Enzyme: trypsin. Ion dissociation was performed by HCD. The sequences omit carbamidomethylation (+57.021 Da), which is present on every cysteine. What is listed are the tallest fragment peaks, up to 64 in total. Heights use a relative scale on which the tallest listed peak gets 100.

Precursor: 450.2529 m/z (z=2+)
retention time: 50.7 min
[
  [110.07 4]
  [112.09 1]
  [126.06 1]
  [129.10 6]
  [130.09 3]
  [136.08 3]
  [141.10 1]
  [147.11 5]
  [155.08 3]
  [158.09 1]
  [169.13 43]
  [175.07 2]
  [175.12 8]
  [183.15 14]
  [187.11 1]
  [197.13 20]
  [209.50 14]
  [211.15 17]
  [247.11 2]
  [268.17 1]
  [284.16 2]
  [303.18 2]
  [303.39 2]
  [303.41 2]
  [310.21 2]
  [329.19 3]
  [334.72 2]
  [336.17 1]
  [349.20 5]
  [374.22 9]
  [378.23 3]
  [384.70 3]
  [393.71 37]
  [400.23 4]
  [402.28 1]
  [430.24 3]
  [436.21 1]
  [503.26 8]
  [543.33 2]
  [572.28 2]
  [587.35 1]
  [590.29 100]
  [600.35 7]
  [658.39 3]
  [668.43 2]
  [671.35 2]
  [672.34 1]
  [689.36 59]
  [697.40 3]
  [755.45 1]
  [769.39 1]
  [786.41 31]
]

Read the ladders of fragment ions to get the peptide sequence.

From precursor m/z 450.2529 and charge 2+, the neutral mass comes to 898.491 Da.

From the C-terminus, the y series, with water plus one proton (19.018) as its origin:
y1 175.12: +156.10 = R
y2 303.18: +128.06 = Q
y3 374.22: +71.04 = A
y4 503.26: +129.04 = E
y5 590.29: +87.03 = S
y6 689.36: +99.07 = V
y7 786.41: +97.05 = P
Last y -> MH+ (whole peptide): 113.09 = L/I

b ladder from the N-terminus, baseline proton = 1.007:
b2 211.15: +210.14 = a gap consistent with L/I + P
b3 310.21: +99.06 = V

The peptide comes out as LPVSEAQR, calculated mass 898.487 Da. Note that the steps do not separate L from I.

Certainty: 99%
Explained peaks: 112.09 is immonium R-17, 158.09 is y(1)-17, 169.13 is int(PV-28), 175.12 is y(1), 183.15 is a(2), 187.11 is int(VS), 197.13 is int(PV), 211.15 is b(2), 284.16 is int(PVS), 303.18 is y(2), 310.21 is b(3), 374.22 is y(3), 384.70 is y(7)-18(2+), 393.71 is y(7)(2+), 503.26 is y(4), 572.28 is y(5)-18, 590.29 is y(5), 671.35 is y(6)-18, 689.36 is y(6), 769.39 is y(7)-17, 786.41 is y(7)
Likely also present: DSPGLTPGR, 2+, precursor 450.23. Ions: 329.19 is y(3), 430.24 is y(4), 543.33 is y(5), 600.35 is y(6), 697.40 is y(7)